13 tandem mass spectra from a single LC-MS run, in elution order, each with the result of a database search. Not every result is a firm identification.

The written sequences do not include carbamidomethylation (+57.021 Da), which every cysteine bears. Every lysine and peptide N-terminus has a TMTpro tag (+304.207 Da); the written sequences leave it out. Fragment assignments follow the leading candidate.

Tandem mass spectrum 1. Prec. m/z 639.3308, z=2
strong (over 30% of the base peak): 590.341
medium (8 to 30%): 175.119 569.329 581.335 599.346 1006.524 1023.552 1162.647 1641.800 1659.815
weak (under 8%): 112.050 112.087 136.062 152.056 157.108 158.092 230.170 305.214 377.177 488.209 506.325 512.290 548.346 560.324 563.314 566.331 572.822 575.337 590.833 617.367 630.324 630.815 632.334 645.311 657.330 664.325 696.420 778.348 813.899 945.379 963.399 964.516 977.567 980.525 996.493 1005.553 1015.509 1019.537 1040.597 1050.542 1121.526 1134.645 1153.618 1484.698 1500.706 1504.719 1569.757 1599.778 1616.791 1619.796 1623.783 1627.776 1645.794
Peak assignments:
y1 +R 175.119
y5 563.314
b2 +SR 548.346
y1-H2O 157.108
y1-NH3 158.092
y6-H3PO4 632.334
b3-H3PO4 617.367
b7-H3PO4 1005.553
precursor-H3PO4++ 590.341
precursor-H2O++ 630.324
precursor-NH3++ 630.815
Imm-R-NH3 112.087
whole tag 305.214
Candidate: SRS[Phospho]TSSLR - 0.85
Neutral mass: 1276.647 Da

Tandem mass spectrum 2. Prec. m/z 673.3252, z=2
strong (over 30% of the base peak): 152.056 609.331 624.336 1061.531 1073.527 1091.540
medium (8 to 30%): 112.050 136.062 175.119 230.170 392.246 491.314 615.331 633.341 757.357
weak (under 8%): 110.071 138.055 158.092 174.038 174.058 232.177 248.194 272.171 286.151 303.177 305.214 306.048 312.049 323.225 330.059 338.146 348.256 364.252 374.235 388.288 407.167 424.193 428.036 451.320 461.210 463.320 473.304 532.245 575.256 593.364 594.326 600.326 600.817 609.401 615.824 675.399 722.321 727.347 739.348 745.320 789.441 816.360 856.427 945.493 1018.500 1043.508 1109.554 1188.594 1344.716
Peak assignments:
y1 +R 175.119
y2 +Q 303.177
b1 +S 392.246
b2 +V 491.314
b4 +PS 675.399
b5 +N 789.441
y1-NH3 158.092
y2-NH3 286.151
y7-H3PO4 757.357
y8-H3PO4 856.427
b2-H2O 473.304
b7-H3PO4 945.493
a1 364.252
a2 463.320
precursor-H3PO4++ 624.336
whole tag 305.214
Candidate: SVPSNSS[Phospho]QR - 0.65; else SVPSNS[Phospho]SQR - 0.35
Positional isomers that this scan does not fully resolve.
Neutral mass: 1344.636 Da

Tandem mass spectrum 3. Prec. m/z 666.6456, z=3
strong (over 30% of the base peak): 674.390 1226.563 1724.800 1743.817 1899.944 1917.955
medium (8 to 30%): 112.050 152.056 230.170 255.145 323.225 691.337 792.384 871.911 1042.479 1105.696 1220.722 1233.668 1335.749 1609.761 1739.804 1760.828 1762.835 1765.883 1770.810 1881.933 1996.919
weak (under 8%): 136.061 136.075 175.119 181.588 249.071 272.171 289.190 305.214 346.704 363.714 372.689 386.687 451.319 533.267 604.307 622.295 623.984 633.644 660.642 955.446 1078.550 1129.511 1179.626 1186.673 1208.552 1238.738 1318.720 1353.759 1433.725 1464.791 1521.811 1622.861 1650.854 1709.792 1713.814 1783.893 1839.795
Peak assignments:
y1 +R 175.119
y2 +P 272.171
y5 +SSS 533.267
y6 +A 604.307
y7 +S 691.337
y8 +T 792.384
y9 +Y 955.446
y10 +S 1042.479
y11 +S 1129.511
y12 +P 1226.563
b4++ 386.687
y2-NH3 255.145
y12-H2O 1208.552
b4-H3PO4 674.390
precursor-H2O+++ 660.642
Imm-Y 136.075
whole tag 305.214
Candidate: SRGS[Phospho]PSSYTSASSSPR - 0.85; else S[Phospho]RGSPSSYTSASSSPR - 0.15
Positional isomers that this scan does not fully resolve.
Neutral mass: 1996.915 Da

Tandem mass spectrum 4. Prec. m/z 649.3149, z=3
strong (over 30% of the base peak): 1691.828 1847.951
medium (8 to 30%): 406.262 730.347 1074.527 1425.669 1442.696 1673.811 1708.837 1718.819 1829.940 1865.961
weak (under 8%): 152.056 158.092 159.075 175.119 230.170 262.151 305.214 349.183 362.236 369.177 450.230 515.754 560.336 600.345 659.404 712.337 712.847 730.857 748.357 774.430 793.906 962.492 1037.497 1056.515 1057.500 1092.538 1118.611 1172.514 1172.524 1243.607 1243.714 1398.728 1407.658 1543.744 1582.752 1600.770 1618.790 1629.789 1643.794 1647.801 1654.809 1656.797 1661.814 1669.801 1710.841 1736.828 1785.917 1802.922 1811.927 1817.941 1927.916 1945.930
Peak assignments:
y1 +R 175.119
y2 +S 262.151
y3 +S 349.183
y4 +T 450.230
y10 1172.514
b1 +T 406.262
b3 +PG 560.336
b4 +V 659.404
b5 +D 774.430
b8 +STR 1118.611
y1-NH3 158.092
y7-H3PO4 730.347
y10-H3PO4 1074.527
y14-H3PO4 1442.696
b11-H3PO4 1398.728
b13-H3PO4++ 793.906
precursor 1945.930
int. PGVD 369.177
whole tag 305.214
Candidate: TPGVDSTRPNS[Phospho]TSSR - 0.90
Neutral mass: 1944.923 Da

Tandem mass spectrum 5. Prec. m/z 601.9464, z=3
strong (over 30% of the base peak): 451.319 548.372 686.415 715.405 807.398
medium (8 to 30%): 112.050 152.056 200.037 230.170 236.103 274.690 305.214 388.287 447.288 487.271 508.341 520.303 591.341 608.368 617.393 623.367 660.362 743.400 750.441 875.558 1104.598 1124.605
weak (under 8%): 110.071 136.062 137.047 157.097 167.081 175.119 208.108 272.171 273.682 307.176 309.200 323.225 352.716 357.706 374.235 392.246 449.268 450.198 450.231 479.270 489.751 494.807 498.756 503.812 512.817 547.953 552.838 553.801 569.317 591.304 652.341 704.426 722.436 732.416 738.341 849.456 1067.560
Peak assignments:
y1 +K 451.319
y2 +P 548.372
y2++ 274.690
y5++ +PSS[Phospho] 450.231
b1 +S 392.246
b2 +G 449.268
b3 +A 520.303
b4 +A 591.341
y3-H3PO4 617.393
y3-H3PO4++ 309.200
y4-H3PO4 704.426
y4-H3PO4++ 352.716
b5-H3PO4 660.362
b6-H3PO4 807.398
whole tag 305.214
Candidate: SGAAS[Phospho]M[Oxidation]PSS[Phospho]PK - 0.98
Neutral mass: 1802.817 Da

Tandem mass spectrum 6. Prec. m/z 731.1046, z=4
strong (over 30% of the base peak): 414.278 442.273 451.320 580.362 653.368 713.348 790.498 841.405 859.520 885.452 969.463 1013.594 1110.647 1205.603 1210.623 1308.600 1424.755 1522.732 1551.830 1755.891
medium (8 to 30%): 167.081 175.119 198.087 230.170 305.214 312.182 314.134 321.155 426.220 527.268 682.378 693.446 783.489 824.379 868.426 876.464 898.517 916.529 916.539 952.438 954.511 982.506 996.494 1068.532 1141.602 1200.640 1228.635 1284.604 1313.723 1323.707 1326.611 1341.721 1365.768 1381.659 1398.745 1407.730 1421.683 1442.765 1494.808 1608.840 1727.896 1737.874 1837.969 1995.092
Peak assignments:
y1 +R 175.119
y3 +NH 426.220
y4 +T 527.268
y5 +W 713.348
y6 +Q 841.405
y7 +Q 969.463
y8 +V 1068.532
y10 +SE 1284.604
y11 +P 1381.659
b5 996.494
b8 +ENS 1326.611
y6-NH3 824.379
y7-NH3 952.438
b4-H3PO4 783.489
b5-H3PO4 898.517
b7-H3PO4 1141.602
b8-H3PO4 1228.635
b8-H2O 1308.600
b9-H3PO4 1341.721
b9-H2O 1421.683
b10-H3PO4 1442.765
b10-H2O 1522.732
b13-H3PO4 1755.891
int. PSE 314.134
whole tag 305.214
Candidate: RRPS[Phospho]DENSITPSEVQQWTNHR - 0.55; else RRPSDENS[Phospho]ITPSEVQQWTNHR - 0.25; else RRPSDENSIT[Phospho]PSEVQQWTNHR - 0.15
Positional isomers that this scan does not fully resolve.
Neutral mass: 2920.389 Da

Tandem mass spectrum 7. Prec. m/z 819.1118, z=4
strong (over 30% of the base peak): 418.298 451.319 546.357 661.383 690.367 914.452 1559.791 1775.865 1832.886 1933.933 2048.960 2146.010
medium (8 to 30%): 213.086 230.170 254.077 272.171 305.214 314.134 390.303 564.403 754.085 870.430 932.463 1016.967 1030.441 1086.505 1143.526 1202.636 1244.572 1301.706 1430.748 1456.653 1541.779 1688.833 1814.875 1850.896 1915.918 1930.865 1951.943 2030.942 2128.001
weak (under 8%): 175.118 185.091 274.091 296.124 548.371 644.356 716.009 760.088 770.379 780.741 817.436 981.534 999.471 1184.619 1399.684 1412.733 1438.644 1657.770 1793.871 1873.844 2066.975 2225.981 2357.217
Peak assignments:
y1 +R 175.118
y2 +P 272.171
y6 690.367
y12 1399.684
y14 +EE 1657.770
y16 +SE 1873.844
y17 +G 1930.865
b1 +L 418.298
b2 +Q 546.357
b3 +D 661.383
b6 +SS[Phospho]D 1030.441
y11-H3PO4 1202.636
y12-H3PO4 1301.706
y13-H3PO4 1430.748
y14-H3PO4 1559.791
y15-H3PO4 1688.833
y16-H3PO4 1775.865
y17-H3PO4 1832.886
y18-H3PO4 1933.933
y19-H3PO4 2048.960
y20-H3PO4 2146.010
y20-H2O 2225.981
b3-NH3 644.356
b5-H3PO4 817.436
b6-H3PO4 932.463
a1 390.303
int. SP 185.091
int. DP 213.086
int. PDT-H2O 296.124
int. PDT 314.134
whole tag 305.214
Candidate: LQDSS[Phospho]DPDTGSEEEVSSRLS[Phospho]PPHSPR - 0.35; else LQDS[Phospho]SDPDTGSEEEVSSRLS[Phospho]PPHSPR - 0.30; else LQDSS[Phospho]DPDTGSEEEVSS[Phospho]RLSPPHSPR - 0.10; else LQDSS[Phospho]DPDTGSEEEVS[Phospho]SRLSPPHSPR - 0.10
Positional isomers that this scan does not fully resolve.
Neutral mass: 3272.418 Da

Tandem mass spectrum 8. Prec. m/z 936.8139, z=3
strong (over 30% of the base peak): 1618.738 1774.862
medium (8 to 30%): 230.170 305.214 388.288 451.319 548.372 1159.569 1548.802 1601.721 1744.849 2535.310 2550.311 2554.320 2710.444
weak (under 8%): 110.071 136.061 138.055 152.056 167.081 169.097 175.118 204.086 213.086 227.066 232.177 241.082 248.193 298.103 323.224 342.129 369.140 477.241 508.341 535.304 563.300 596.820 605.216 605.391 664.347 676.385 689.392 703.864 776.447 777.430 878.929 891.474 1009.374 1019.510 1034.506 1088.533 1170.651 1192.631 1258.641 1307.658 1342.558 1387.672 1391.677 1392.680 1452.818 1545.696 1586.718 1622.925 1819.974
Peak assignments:
y1 +R 175.118
y4 +QSS 477.241
y6 +LV 689.392
y9 +NSE 1019.510
b2 +TE 535.304
b3 +E 664.347
b4 +L 777.430
b5 +N 891.474
b7 +KE 1452.818
b8++ +V 776.447
b9 +A 1622.925
y10-H3PO4 1088.533
y11-H3PO4 1159.569
y12-H3PO4 1258.641
y13-H3PO4 1387.672
y14-H3PO4 1819.974
whole tag 305.214
Candidate: TEELNKEVAS[Phospho]NSELVQSSR - 0.85; else TEELNKEVASNS[Phospho]ELVQSSR - 0.05
Positional isomers that this scan does not fully resolve.
Neutral mass: 2807.420 Da

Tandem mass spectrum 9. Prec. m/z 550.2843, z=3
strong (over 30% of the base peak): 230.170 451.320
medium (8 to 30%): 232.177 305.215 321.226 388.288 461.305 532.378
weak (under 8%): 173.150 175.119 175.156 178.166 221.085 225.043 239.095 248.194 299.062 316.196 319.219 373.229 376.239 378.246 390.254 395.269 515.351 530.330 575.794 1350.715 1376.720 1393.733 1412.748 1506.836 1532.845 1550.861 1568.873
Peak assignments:
y1 +R 175.119
y4 +ELI 530.330
b3-H3PO4++ 316.196
b7-H3PO4++ 575.794
whole tag 305.215
Candidate: RTS[Phospho]FQDELIR - 0.70; else RT[Phospho]SFQDELIR - 0.20
Positional isomers that this scan does not fully resolve.
Neutral mass: 1647.831 Da

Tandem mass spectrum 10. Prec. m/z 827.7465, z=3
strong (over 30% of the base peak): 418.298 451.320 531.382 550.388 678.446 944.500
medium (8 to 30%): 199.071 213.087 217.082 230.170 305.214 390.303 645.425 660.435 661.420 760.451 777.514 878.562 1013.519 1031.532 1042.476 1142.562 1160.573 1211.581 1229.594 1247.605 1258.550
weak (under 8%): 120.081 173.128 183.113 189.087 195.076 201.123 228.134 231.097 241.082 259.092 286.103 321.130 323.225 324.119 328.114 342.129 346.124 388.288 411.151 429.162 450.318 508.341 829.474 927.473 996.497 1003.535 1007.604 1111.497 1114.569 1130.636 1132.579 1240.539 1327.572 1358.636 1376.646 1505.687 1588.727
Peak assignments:
y1 +K 451.320
y2 +V 550.388
y3 +Q 678.446
y4 +V 777.514
y5 +T 878.562
y6 +E 1007.604
b1 +I 418.298
b2 +I 531.382
b3 +N 645.425
b4 +D 760.451
b6 +S[Phospho]D 1042.476
b8 +SE 1258.550
y3-H2O 660.435
y3-NH3 661.420
b5-H3PO4 829.474
b6-H3PO4 944.500
b7-H3PO4 1031.532
b7-H2O 1111.497
b8-H3PO4 1160.573
b8-H2O 1240.539
b9-H3PO4 1247.605
b9-H2O 1327.572
b10-H3PO4 1376.646
b11-H3PO4 1505.687
a1 390.303
int. TV-CO 173.128
int. TV-H2O 183.113
int. SE-CO 189.087
int. SE-H2O 199.071
int. TV 201.123
int. ET-H2O 213.087
int. SE 217.082
int. IN 228.134
int. ET 231.097
int. EE-H2O 241.082
int. EE 259.092
int. ESE-H2O 328.114
int. ESE 346.124
whole tag 305.214
Candidate: IINDS[Phospho]DSESEETVQVK - 0.99
Neutral mass: 2480.218 Da

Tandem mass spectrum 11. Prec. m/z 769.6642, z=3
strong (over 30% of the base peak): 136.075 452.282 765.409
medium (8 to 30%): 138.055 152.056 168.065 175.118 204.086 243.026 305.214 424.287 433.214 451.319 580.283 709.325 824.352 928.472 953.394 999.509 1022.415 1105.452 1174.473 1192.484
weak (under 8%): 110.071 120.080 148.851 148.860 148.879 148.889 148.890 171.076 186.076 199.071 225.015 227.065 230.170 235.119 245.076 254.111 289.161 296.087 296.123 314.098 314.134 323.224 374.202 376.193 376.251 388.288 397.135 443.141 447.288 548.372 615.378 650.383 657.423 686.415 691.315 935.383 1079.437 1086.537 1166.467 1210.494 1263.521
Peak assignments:
y1 +R 175.118
y2 +N 289.161
y3 +S 376.193
y4 +G 433.214
y5 +F 580.283
y6 +E 709.325
y7 +D 824.352
y8 +E 953.394
b1 +F 452.282
b3 +PT 650.383
b4 +D 765.409
b5 +Y 928.472
b6 +A 999.509
b7 +S 1086.537
y6-H2O 691.315
y8-H2O 935.383
y9-H3PO4 1022.415
y11-H3PO4 1210.494
a1 424.287
int. ED-H2O 227.065
int. ED 245.076
int. PTD-H2O 296.123
int. PTD 314.134
Imm-F 120.080
Imm-Y 136.075
whole tag 305.214
Candidate: FPTDYASTS[Phospho]EDEFGSNR - 0.95
Neutral mass: 2305.971 Da

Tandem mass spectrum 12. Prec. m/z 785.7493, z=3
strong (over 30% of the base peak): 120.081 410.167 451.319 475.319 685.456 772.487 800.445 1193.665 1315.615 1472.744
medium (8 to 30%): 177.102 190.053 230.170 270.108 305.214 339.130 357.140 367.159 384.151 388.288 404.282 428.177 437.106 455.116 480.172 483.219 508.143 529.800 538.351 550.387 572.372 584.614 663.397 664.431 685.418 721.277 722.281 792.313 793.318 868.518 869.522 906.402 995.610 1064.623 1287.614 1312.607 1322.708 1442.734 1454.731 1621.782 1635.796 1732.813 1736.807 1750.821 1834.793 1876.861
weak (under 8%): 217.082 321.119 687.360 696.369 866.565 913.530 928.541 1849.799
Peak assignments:
y1 +K 451.319
y2 +S 538.351
y3 +F 685.418
y4 +D 800.445
y5 +L 913.530
b1 +V 404.282
b2 +A 475.319
b3 +P 572.372
b4 +L 685.456
b5 +S 772.487
b7-H3PO4 928.541
Imm-F 120.081
whole tag 305.214
Candidate: VAPLSS[Phospho]SLDTSLDFSK - 0.50; else VAPLSSS[Phospho]LDTSLDFSK - 0.30; else VAPLSSSLDTS[Phospho]LDFSK - 0.10; else VAPLSSSLDT[Phospho]SLDFSK - 0.05
Positional isomers that this scan does not fully resolve.
Neutral mass: 2354.226 Da

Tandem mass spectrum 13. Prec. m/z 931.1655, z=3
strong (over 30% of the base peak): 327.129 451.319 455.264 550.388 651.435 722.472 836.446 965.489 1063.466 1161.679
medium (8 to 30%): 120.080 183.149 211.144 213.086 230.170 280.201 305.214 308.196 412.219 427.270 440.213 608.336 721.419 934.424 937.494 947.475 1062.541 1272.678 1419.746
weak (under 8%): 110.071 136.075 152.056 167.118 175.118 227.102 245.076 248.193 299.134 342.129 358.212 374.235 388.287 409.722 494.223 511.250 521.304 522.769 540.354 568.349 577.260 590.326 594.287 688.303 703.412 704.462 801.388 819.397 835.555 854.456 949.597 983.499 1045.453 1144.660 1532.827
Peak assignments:
y1 +K 451.319
y2 +V 550.388
y3 +T 651.435
y4 +A 722.472
y5 +I 835.555
y6 +N 949.597
y8 +PD 1161.679
b4 819.397
b5 +D 934.424
b6 +E 1063.466
y4-H2O 704.462
y8-NH3 1144.660
b2-H3PO4 521.304
b3-H3PO4 608.336
b3-H2O 688.303
b4-H3PO4 721.419
b4-H2O 801.388
b5-H3PO4 836.446
b6-H3PO4 965.489
b6-H2O 1045.453
b7-H3PO4 1062.541
b9-H3PO4 1272.678
b10-H3PO4 1419.746
b11-H3PO4 1532.827
int. PL-CO 183.149
int. PL 211.144
int. PD 213.086
int. EP 227.102
int. DE 245.076
int. PPL 308.196
int. PDN 327.129
int. DEP 342.129
int. PLF 358.212
int. IPDN 440.213
int. PPLF 455.264
int. PDNIA 511.250
int. PPLFI 568.349
Imm-F 120.080
whole tag 305.214
Candidate: S[Phospho]FSLDEPPLFIPDNIATVK - 0.98
Neutral mass: 2790.475 Da

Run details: Sample source (organism): Mus musculus. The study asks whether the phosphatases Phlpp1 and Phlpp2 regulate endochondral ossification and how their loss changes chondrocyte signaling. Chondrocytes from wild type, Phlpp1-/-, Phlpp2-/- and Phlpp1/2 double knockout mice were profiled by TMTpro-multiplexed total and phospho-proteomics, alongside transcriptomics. Experimental condition: material: chondrocytes; extract: phosphopeptide enriched (Fe-NTA); fraction: 02. Digestion: trypsin. The measurements were made on Orbitrap Fusion Lumos.